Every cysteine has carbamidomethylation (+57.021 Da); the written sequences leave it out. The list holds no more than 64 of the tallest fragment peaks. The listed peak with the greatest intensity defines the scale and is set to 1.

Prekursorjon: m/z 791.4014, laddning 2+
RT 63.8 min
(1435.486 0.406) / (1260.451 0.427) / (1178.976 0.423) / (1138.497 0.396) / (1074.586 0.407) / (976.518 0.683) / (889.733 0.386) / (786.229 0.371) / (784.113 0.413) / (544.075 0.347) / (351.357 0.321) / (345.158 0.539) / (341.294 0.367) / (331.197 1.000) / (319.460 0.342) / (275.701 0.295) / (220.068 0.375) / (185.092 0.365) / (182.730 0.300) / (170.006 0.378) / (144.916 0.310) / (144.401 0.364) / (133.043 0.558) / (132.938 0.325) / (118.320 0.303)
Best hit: ALCYQLSTSQVPSK 0.60
Peak annotations: 133.043 imm(C(cam)), 331.197 y3, 345.158 b3, 1074.586 y10

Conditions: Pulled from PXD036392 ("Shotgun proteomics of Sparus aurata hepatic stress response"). Sampled organism(s): Sparus aurata. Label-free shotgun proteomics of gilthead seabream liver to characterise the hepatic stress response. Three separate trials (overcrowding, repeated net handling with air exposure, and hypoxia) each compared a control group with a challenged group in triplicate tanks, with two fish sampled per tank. Sample conditions: material: liver; trial: net handling; time: 45 days. Enzymatic digestion was performed using trypsin. The measurements were made on Q Exactive.